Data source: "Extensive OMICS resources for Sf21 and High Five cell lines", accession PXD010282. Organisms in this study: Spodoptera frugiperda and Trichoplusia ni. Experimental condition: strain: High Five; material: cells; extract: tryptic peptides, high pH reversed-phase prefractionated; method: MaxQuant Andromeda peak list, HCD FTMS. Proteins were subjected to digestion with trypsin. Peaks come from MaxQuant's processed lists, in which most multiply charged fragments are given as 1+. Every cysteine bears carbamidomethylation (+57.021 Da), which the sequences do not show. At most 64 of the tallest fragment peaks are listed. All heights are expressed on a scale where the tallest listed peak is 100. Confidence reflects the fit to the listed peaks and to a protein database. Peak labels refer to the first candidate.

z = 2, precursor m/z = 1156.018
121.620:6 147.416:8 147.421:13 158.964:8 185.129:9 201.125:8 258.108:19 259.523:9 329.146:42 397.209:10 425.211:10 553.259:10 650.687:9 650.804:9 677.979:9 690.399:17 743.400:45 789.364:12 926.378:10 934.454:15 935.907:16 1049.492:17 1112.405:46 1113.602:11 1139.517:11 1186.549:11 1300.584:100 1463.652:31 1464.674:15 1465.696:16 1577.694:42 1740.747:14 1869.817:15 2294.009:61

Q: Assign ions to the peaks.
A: 690.399 is y6 | 934.454 is y8 +ED | 1049.492 is y9 +D | 1186.549 is y10 +H | 1300.584 is y12 +GG | 650.804 is y12 2+ | 1463.652 is y13 +Y | 1577.694 is y14 +N | 789.364 is y14 2+ | 1740.747 is y15 +Y | 1869.817 is y16 +E | 258.108 is b2 +QE | 329.146 is b3 +A | 425.211 is b4-NH3 | 553.259 is b5-H2O | 185.129 is internal AI | 201.125 is internal TV

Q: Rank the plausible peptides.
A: QEAIEYNYGGHDEDMALTVR - confident

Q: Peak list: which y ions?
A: y6, y8, y9, y10, y12, y13, y14, y15 and y16.

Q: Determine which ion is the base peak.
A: Ion: y12. m/z: 1300.584. Corresponds to the last 12 residues (GGHDEDMALTVR), charge 1+.

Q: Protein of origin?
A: Ubiquitin carboxyl-terminal hydrolase 7 (LOC113492018, A0A7E5V9X9, Trichoplusia ni), residues 507 to 526.

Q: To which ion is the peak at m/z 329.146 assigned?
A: Peak m/z 329.146 -> b3: the first 3 residues (QEA), charge 1+.